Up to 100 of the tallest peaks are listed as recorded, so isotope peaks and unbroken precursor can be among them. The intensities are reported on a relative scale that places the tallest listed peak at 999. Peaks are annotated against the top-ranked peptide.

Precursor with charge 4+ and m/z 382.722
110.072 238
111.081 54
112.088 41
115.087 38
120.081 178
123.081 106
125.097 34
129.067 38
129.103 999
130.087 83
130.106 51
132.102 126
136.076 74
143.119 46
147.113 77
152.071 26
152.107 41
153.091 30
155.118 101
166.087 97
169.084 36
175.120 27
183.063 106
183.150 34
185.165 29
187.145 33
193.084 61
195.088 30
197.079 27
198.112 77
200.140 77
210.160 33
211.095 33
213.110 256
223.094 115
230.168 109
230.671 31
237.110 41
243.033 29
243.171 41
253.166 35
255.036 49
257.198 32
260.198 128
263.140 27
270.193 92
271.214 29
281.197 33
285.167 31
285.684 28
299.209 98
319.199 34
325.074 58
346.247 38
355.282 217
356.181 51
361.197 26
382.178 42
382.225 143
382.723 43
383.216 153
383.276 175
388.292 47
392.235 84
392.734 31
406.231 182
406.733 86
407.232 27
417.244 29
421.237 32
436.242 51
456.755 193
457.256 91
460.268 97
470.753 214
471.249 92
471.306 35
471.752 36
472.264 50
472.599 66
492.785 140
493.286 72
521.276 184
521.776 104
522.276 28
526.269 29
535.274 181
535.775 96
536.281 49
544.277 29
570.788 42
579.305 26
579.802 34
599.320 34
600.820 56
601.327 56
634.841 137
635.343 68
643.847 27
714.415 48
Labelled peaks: [(132.10, "y1"), (260.20, "y2"), (388.29, "y3"), (230.17, "y4^2+"), (129.07, "b2"), (285.17, "b5^2+"), (406.23, "b7^2+"), (470.75, "b8^2+"), (535.27, "b9^2+"), (570.79, "b10^2+"), (634.84, "b11^2+"), (243.17, "y2-NH3"), (285.68, "y5-H2O^2+"), (198.11, "b4-H2O^2+"), (526.27, "b9-H2O^2+"), (382.72, "p^4+"), (112.09, "immonium R-NH3"), (230.67, "y4^2+ M+1"), (406.73, "b7^2+ M+1"), (407.23, "b7^2+ M+2"), (535.78, "b9^2+ M+1"), (536.28, "b9^2+ M+2"), (635.34, "b11^2+ M+1")]
Putative peptide: AGQRRLEEEAKKL (very high)
Modified residues: none
Chemical formula: C64H114N22O21
Calculated mass: 1526.8529 Da
From protein: OmpA-like domain-containing protein (NITMOv2_2507, A0A0K2GD97)
Observed mass: 1526.859 Da

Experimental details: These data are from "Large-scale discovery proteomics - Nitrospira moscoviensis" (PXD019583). The sample was obtained from Nitrospira moscoviensis. Recorded for this sample: strain: M-1; genome: NZ_CP011801.1; material: cells; medium: NOB mineral salts medium with nitrite; setting: membrane bioreactor, steady state; extract: membrane protein fraction (DDM solubilised). Proteins were cut into peptides with chymotrypsin. The instrument was Q Exactive.